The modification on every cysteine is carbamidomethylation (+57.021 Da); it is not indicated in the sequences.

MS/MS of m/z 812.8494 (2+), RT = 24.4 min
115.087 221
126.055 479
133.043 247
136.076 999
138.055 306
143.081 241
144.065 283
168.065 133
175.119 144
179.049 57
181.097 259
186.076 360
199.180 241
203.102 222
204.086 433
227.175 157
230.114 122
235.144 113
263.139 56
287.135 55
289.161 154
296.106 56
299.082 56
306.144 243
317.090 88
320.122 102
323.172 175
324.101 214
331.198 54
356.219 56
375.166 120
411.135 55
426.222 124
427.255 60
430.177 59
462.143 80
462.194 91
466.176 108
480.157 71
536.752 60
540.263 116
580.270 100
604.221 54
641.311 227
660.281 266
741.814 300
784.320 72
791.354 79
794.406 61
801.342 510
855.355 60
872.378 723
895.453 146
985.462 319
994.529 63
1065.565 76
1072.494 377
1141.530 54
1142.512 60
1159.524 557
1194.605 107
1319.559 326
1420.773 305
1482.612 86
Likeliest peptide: [Carbamyl]-VYCSSLACTNHNR
Conf.: very high, 99%
Alternative assignments: n/a
Theoretical neutral mass: 1623.6882 Da
Error: -2.4 ppm
Measured neutral mass: 1623.684 Da
Order not fixed by the main ion series: none
Assigned peaks:
115.087 221 a1
126.055 479 ?
133.043 247 imm(C(cam))
136.076 999 imm(Y)
138.055 306 ?
143.081 241 b1
144.065 283 ?
168.065 133 ?
175.119 144 y1
179.049 57 ?
181.097 259 ?
186.076 360 ?
199.180 241 ?
203.102 222 ?
204.086 433 ?
227.175 157 ?
230.114 122 ?
235.144 113 ?
263.139 56 ?
287.135 55 ?
289.161 154 y2
296.106 56 YC-CO internal
299.082 56 ?
306.144 243 b2
317.090 88 ?
320.122 102 ?
323.172 175 ?
324.101 214 YC internal
331.198 54 ?
356.219 56 ?
375.166 120 ?
411.135 55 YCS internal
426.222 124 y3
427.255 60 ?
430.177 59 ?
462.143 80 ?
462.194 91 ?
466.176 108 b3
480.157 71 ?
536.752 60 y9 2+
540.263 116 y4
580.270 100 y10 2+
604.221 54 ?
641.311 227 y5
660.281 266 y11 2+
741.814 300 y12 2+
784.320 72 y6-NH3
791.354 79 ?
794.406 61 ?
801.342 510 y6
855.355 60 y7-NH3
872.378 723 y7
895.453 146 ?
985.462 319 y8
994.529 63 ?
1065.565 76 ?
1072.494 377 y9
1141.530 54 ?
1142.512 60 ?
1159.524 557 y10
1194.605 107 ?
1319.559 326 y11
1420.773 305 ?
1482.612 86 y12

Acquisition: Organism(s): Homo sapiens. Urine ultrafiltration separating proteins (retentate, digested) from endogenous peptides (filtrate); each fractionated into pooled fractions (3-5, 6, 7-9); LC-MS/MS on Q Exactive, duplicate injections. Recorded for this sample: material: urine; clinical group: healthy; extract: protein fraction (ultrafiltration retentate, digested); fraction: fraction 3-5; method: LC-MS/MS, Q Exactive. The spectra were recorded with HCD fragmentation.